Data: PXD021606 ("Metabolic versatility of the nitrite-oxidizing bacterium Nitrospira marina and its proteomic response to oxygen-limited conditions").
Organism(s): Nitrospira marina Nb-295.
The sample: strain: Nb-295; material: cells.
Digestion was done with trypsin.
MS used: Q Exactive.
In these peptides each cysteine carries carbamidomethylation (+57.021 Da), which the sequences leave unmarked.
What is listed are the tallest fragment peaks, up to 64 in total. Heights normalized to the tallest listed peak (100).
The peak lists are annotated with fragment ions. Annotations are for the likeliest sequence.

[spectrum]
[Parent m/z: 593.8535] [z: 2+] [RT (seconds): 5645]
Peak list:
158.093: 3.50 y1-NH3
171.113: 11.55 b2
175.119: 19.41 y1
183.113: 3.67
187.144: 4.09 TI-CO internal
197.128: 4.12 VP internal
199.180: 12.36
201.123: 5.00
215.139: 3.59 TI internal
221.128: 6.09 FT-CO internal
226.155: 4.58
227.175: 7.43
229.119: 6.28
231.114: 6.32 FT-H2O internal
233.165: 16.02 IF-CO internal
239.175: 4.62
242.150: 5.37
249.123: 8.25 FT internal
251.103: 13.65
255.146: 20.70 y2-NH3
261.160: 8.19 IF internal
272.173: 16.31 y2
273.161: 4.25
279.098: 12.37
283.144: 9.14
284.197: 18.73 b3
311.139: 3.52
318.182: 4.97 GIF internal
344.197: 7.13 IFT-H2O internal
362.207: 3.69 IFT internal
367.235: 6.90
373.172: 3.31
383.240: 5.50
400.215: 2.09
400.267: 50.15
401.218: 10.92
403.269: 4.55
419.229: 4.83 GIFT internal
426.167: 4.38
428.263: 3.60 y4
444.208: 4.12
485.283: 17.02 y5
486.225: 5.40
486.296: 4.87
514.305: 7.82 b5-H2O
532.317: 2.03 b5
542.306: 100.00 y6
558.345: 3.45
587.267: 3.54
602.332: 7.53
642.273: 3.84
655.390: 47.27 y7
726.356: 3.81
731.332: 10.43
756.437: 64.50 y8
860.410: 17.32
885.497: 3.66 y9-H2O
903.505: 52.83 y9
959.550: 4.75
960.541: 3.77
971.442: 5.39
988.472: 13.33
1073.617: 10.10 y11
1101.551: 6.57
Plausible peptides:
- LGIFTIGGGVPR (0.99)
Formula: C55H91N15O14
Monoisotopic mass: 1185.6870 Da
Error: +4.6 ppm
Intensity explained: 63%
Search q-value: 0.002